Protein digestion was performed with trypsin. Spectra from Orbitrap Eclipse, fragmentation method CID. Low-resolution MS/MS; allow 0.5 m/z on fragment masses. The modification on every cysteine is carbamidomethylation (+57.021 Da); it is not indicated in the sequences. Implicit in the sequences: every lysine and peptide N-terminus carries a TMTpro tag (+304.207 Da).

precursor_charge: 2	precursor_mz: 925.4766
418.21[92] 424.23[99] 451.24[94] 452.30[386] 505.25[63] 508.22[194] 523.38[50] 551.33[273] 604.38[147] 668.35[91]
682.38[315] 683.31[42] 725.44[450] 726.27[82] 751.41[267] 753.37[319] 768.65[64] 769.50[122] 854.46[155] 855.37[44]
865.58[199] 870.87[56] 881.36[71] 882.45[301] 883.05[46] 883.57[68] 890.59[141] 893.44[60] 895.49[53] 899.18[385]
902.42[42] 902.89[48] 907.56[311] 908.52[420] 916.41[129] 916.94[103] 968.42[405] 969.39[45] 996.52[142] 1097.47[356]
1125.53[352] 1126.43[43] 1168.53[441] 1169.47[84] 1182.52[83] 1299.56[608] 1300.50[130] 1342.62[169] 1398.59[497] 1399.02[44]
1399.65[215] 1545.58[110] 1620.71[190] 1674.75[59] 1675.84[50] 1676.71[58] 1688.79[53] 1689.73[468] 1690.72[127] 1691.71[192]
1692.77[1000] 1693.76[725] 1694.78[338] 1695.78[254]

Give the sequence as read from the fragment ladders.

The precursor appears at m/z 925.4766 with charge 2+; its neutral mass is 1848.939 Da.

The y series goes from the C-terminus, and its starting value is water plus a proton (19.018):
y1 451.24: +432.22 = K(+304.21)
y2 508.22: +56.98 = G
y3 668.35: +160.13 = C(+57.02)
y4 725.44: +57.09 = G
y5 854.46: +129.02 = E
y6 968.42: +113.96 = N
y7 1097.47: +129.05 = E
y8 1168.53: +71.06 = A
y9 1299.56: +131.03 = M
y10 1398.59: +99.03 = V
Remaining mass between the last y ion and MH+: 451.36 = F with the terminal +304.21

Here is the b series, read from the N-terminus and starting from a proton (1.007):
b1 452.30: +451.29 = F with the terminal +304.21
b2 551.33: +99.03 = V
b3 682.38: +131.05 = M
b4 753.37: +70.99 = A
b5 882.45: +129.08 = E
b6 996.52: +114.07 = N
b7 1125.53: +129.01 = E
b8 1182.52: +56.99 = G
b9 1342.62: +160.10 = C(+57.02)
b10 1399.65: +57.03 = G
The whole peptide (MH+ - H2O) lies 432.29 above the last b ion, matching K(+304.21)

Spectrum assigned to FVMAENEGCGK (calc. 1848.936 Da).

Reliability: 0.99
Assigned peaks: a1 = 424.23, y1 = 451.24, b1 = 452.30, y2 = 508.22, a2 = 523.38, b2 = 551.33, y3 = 668.35, b3 = 682.38, b3 iso1 = 683.31, y4 = 725.44, y4 iso1 = 726.27, b4 = 753.37, y5 = 854.46, y5 iso1 = 855.37, b5 = 882.45, precursor-H2O²⁺ = 916.41, y6 = 968.42, y6 iso1 = 969.39, b6 = 996.52, y7 = 1097.47, b7 = 1125.53, b7 iso1 = 1126.43, y8 = 1168.53, y8 iso1 = 1169.47, b8 = 1182.52, y9 = 1299.56, y9 iso1 = 1300.50, b9 = 1342.62, y10 = 1398.59, b10 = 1399.65